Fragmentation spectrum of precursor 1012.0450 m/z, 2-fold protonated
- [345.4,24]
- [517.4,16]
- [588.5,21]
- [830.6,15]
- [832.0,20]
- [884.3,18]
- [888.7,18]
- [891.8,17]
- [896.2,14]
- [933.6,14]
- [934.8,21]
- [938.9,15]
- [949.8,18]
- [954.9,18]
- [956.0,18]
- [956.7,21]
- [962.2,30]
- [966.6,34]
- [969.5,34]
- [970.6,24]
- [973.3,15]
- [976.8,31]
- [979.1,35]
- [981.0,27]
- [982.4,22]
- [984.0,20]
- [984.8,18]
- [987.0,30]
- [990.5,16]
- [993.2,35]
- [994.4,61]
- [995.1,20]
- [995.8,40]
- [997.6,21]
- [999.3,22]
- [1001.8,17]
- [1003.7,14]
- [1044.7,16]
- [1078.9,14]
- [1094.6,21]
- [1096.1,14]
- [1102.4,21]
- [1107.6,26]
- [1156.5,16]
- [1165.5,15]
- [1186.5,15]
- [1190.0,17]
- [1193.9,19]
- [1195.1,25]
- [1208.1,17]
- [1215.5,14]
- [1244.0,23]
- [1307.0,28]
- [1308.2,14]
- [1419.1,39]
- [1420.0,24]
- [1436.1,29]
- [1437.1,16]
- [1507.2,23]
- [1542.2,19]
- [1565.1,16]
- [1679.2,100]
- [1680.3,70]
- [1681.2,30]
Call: [+42.0106]-AAAARPTVSVQVLEAGDPTK
Probability: 99%
Other possibilities: none
PTMs: acetylation on the N-terminus
Calculated monoisotopic mass: 2022.0746 Da
Precursor error: +0.4 ppm
Share of listed intensity explained: 33%
Bonds covered: 7 of 19
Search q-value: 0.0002
Order not shown by the fragments: A1-V8, S9-V10, Q11-V12, G16-D17, P18-K20
Fragment assignments:
y3 +PTK	345.4
y5 +GD	517.4
y6 +A	588.5
y8 +LE	830.6
y12	1244.0
b10	966.6
b12 +QV	1193.9
b13 +L	1307.0
b14 +E	1436.1
b15 +A	1507.2
b17 +GD	1679.2
b10-NH3	949.8
b14-NH3	1419.1
b13 M+1	1308.2
b14-NH3 M+1	1420.0
b14 M+1	1437.1
b17 M+1	1680.3

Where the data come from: Species: Selaginella moellendorffii. Experimental condition: run type: fraction series; material: green tissue; extract: native protein extract, size exclusion chromatography; fraction: SEC fraction 04. Proteins were cut into peptides with trypsin. Instrument for these spectra: Orbitrap Fusion Lumos. Fragment tolerance: 0.5 m/z.